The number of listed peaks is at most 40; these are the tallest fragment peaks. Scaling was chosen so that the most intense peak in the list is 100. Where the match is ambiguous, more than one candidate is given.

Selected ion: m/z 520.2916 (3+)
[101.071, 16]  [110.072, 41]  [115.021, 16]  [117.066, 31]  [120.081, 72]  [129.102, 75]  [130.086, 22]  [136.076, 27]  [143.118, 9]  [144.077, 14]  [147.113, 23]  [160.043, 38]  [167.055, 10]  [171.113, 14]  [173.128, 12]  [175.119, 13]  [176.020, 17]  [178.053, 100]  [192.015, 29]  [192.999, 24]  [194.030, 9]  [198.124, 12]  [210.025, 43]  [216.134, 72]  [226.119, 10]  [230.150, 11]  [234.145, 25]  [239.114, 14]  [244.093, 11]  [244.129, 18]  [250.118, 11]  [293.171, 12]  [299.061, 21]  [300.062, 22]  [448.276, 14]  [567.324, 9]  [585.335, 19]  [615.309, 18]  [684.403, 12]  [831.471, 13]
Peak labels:
101.071 imm. Q
110.072 imm. H
117.066 a1+
120.081 imm. F
129.102 y1-H2O+
130.086 y1-NH3+
147.113 y1+
216.134 a2+
226.119 b2-H2O+
234.145 y2+
239.114 internal HT
244.093 internal DQ
244.129 b2+
293.171 y5++
448.276 y4+
567.324 y5-H2O+
585.335 y5+
615.309 b5+
684.403 y6+
831.471 y7+
Leading candidate: (+57.02)-SVKDQIFVHTISK, 70%
Neutral mass: 1557.853 Da

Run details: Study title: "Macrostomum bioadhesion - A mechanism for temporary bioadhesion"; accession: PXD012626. Biological source: Macrostomum lignano. The protein sample was treated with trypsin for digestion. Measured on Q Exactive (HCD).